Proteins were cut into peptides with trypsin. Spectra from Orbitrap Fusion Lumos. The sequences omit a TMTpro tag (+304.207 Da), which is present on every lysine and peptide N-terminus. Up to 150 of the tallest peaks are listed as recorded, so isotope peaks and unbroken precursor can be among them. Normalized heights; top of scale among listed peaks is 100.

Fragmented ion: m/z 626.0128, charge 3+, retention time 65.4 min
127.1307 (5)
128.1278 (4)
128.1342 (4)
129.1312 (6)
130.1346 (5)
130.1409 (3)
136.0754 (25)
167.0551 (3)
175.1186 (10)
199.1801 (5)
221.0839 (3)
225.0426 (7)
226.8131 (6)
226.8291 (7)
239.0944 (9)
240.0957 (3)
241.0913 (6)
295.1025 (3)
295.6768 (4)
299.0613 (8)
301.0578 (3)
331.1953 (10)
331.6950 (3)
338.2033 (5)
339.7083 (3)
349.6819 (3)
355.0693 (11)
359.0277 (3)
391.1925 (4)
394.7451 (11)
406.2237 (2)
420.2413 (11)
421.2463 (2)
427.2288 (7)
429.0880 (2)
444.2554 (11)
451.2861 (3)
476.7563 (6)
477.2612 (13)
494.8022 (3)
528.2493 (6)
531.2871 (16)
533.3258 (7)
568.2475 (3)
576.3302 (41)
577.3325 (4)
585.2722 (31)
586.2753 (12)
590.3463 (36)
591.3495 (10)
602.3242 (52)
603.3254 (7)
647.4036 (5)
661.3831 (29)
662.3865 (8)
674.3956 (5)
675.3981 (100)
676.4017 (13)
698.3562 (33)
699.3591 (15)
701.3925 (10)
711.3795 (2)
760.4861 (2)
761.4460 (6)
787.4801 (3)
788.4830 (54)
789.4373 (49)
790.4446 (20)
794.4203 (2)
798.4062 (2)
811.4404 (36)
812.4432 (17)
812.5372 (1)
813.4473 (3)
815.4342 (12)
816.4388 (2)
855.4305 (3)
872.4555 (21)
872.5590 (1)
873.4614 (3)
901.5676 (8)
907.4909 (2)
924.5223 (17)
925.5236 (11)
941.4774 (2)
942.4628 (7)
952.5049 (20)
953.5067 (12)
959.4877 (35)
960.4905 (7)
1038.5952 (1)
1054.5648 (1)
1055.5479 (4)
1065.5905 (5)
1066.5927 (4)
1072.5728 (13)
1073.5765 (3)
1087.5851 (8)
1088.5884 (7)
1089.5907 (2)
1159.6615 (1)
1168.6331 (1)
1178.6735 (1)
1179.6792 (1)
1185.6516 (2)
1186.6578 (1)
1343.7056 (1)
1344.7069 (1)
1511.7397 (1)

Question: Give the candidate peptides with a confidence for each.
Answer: {"DIGAQYIIIGHSER": "99%"}

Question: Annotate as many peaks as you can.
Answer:
789.4373  b5
590.3463  b3
811.4404  y7
698.3562  y6
585.2722  y5
661.3831  b4
136.0754  immonium Y
952.5049  b6
790.4446  b5 isotope
812.4432  y7 isotope
924.5223  y8
699.3591  y6 isotope
586.2753  y5 isotope
953.5067  b6 isotope
925.5236  y8 isotope
420.2413  b1
591.3495  b3 isotope
175.1186  y1
662.3865  b4 isotope
1087.5851  y9
533.3258  b2
1088.5884  y9 isotope
528.2493  y4
761.4460  a5
129.1312  tag reporter
1065.5905  b7
130.1346  tag reporter
127.1307  tag reporter
128.1278  tag reporter
1066.5927  b7 isotope
391.1925  y3
128.1342  tag reporter
813.4473  y7 2nd isotope
568.2475  y5-NH3
130.1409  tag reporter
349.6819  y6 2+
794.4203  y7-NH3
907.4909  y8-NH3
421.2463  b1 isotope
1089.5907  y9 2nd isotope
406.2237  y7 2+
1178.6735  b8
1179.6792  b8 isotope
1343.7056  y12
1344.7069  y12 isotope

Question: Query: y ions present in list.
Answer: y1, y3, y4, y5, y6, y7, y8, y9 and y12.

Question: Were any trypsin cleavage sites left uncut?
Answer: No missed cleavages.

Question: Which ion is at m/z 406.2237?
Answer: Identity of m/z 406.2237: y7 2+ - the last 7 residues (IIGHSER), charge 2+.

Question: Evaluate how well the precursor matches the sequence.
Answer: A theoretical m/z of 626.0131 puts the error at -0.5 ppm.